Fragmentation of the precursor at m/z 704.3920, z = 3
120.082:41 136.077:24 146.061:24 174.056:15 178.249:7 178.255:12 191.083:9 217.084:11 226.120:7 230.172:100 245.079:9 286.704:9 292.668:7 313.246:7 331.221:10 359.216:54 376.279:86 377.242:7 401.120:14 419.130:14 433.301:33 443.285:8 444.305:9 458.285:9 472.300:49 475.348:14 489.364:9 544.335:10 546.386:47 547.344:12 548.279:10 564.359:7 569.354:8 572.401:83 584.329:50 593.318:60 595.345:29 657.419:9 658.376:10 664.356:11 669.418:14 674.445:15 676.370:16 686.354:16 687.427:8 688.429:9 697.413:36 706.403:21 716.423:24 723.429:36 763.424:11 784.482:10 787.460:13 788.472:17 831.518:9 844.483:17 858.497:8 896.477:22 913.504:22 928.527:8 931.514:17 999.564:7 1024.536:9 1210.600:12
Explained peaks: 376.279: y1 +K[TMT6plex] | 475.348: y2 +V | 572.401: y3 +P | 286.704: y3^2+ | 687.427: y4 +D | 788.472: y5 +T | 377.242: b1 +[TMT6plex]-F | 593.318: b3 +TD | 706.403: b4 +L | 896.477: b5 +W[Trp->Kynurenin] | 1024.536: b6 +Q | 1210.600: b8 +EG | 669.418: y4-18 | 120.082: F immonium | 230.172: whole tag
Peptide candidates:
- [TMT6plex]-FTDLW[Trp->Kynurenin]QEGITDPVK[TMT6plex] [0.90]
Molecular formula: C91[13C]8H153N19[15N]2O29; Theoretical neutral mass: 2110.1352 Da; Intensity explained: 38%; Bond coverage: 11 of 13; Protein match: 60 kDa chaperonin (Dhaf_0716, B8FVZ4); Residues: 487-500; Stretches of unproven order: T2-D3, E7-G8

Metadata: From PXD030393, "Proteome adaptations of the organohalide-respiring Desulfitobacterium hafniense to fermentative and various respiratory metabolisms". Taxonomy: Desulfitobacterium hafniense DCB-2. Sample conditions: strain: DCB-2; material: cells; extract: OFF-Gel peptide fraction; fraction: 01. Digestion of the proteins employed trypsin. These are HCD spectra acquired on Orbitrap Fusion Lumos.